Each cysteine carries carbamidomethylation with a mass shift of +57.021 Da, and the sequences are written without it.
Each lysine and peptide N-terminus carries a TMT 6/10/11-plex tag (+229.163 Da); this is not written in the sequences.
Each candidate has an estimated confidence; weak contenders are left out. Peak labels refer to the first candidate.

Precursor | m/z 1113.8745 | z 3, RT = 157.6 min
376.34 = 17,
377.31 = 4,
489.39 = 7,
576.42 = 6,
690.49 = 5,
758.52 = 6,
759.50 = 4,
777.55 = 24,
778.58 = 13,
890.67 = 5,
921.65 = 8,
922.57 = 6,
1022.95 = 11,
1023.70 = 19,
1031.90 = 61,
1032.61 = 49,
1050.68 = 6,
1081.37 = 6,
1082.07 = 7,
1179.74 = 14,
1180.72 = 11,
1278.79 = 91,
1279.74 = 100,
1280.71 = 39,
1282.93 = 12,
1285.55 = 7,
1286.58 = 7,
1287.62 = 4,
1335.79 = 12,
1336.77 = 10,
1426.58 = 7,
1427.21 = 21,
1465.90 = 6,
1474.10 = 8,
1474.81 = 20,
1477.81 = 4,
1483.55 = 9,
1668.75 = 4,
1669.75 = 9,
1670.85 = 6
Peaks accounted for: 376.34 -> y1 +K, 489.39 -> y2 +I, 576.42 -> y3 +S, 690.49 -> y4 +N, 777.55 -> y5 +S, 890.67 -> y6 +I, 1335.79 -> y10, 1031.90 -> y16(2+), 1081.37 -> y17(2+) +V, 758.52 -> b6, 1050.68 -> b8 +YE, 1179.74 -> b9 +E, 1278.79 -> b10 +V, 1282.93 -> y20-H2O(2+), 1032.61 -> b8-H2O, 1022.95 -> y16-H2O(2+) or y16-NH3(2+), 377.31 -> y1 isotope, 778.58 -> y5 isotope, 1180.72 -> b9 isotope, 1336.77 -> y10 isotope
Top candidate: LAEGSAYEEVPTSM[Oxidation]MYSENDISNSIK
Confidence: weak, 45%
Other candidates: LAEGSAYEEVPTSMM[Oxidation]YSENDISNSIK [weak, 40%]
The site of the modification is ambiguous.
Source protein: 1-phosphatidylinositol 4,5-bisphosphate phosphodiesterase gamma-1 (PLCG1, P19174)
Position in protein: 466-491
Measured neutral mass: 3338.602 Da

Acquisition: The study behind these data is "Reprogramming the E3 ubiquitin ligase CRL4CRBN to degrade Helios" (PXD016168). organism=Homo sapiens. Sample details: run type: fraction series; strain: Jurkat; material: cells; health: T-cell acute lymphoblastic leukemia cell line; time: 4 hours; tmt channels: vehicle (DMSO) x3, ALV1 1 µM, ALV2 1 µM; fraction: 19. Enzymatic digestion was performed using trypsin. Recorded with CID fragmentation (instrument: Orbitrap Fusion Lumos). Fragment m/z values are accurate only to about 0.5.